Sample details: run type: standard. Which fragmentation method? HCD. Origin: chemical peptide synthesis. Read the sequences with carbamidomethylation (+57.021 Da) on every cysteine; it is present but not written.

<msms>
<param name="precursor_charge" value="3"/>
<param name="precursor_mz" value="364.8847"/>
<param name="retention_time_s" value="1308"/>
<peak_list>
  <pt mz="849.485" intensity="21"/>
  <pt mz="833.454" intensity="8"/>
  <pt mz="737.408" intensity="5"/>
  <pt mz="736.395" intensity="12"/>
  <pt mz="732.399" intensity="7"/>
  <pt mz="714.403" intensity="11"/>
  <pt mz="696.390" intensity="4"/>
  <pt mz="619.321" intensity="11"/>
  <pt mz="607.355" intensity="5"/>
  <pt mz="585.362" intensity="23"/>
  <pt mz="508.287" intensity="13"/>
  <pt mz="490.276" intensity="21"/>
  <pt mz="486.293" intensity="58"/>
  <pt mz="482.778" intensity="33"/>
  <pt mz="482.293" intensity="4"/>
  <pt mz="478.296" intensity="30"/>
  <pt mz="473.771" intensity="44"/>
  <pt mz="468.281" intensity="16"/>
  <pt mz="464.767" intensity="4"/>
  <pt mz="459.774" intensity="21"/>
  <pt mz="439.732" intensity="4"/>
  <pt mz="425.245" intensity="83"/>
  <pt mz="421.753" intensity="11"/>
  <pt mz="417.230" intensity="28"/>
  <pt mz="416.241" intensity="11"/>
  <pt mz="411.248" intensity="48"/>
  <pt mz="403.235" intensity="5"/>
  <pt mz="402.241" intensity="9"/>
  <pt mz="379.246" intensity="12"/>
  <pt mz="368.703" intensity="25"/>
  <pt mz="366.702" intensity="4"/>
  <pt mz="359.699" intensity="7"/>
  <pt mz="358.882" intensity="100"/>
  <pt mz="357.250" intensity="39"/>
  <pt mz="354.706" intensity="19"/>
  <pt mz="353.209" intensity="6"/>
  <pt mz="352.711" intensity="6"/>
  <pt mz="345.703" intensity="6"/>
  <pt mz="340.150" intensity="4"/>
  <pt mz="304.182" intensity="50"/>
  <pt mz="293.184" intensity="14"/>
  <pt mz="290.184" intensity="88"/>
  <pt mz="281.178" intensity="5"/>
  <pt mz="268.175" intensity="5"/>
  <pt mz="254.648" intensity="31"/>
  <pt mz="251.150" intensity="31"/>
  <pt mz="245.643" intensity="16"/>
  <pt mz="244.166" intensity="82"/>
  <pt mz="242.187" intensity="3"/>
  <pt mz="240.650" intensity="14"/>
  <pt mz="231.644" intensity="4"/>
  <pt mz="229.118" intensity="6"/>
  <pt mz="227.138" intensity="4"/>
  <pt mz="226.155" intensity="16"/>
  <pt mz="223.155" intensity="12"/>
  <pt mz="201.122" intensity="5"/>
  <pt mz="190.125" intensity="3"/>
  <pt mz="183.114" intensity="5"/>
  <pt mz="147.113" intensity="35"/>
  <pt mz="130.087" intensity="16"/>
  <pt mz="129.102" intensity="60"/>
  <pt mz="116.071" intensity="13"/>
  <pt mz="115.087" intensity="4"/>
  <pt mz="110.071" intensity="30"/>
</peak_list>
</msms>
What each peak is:
y(1) +K: 147.113
y(2) +P: 244.166
y(3) +L: 357.250
y(4) +E: 486.293
y(5) +V: 585.362
y(5)++: 293.184
y(6) +E: 714.403
y(7)++ +K: 421.753
y(8)++ +L: 478.296
b(2) +HL: 251.150
b(3) +K: 379.246
b(3)++: 190.125
b(4) +E: 508.287
b(4)++: 254.648
b(5) +V: 607.355
b(5)++: 304.182
b(6) +E: 736.395
b(6)++: 368.703
b(7) +L: 849.485
b(7)++: 425.245
b(8)++ +P: 473.771
y(1)-H2O: 129.102
y(1)-NH3: 130.087
y(2)-H2O: 226.155
y(2)-NH3: 227.138
y(4)-H2O: 468.281
y(6)-H2O: 696.390
b(4)-H2O: 490.276
b(4)-H2O++: 245.643
b(6)-H2O++: 359.699
b(7)-H2O++: 416.241
b(8)-H2O++: 464.767
a(2): 223.155
precursor-H2O+++: 358.882
internal EV-CO: 201.122
internal EV: 229.118
internal LK: 242.187
imm H: 110.071
Rank 1: HLKEVELPK (very high)
Mods: none | Chemical formula: C50H85N13O14 | Calculated monoisotopic mass: 1091.6339 Da | Precursor error: -1.5 ppm | Matched intensity: 73% | Bond coverage: 8 of 8 | Neutral mass: 1091.632 Da | Order not shown by the fragments: none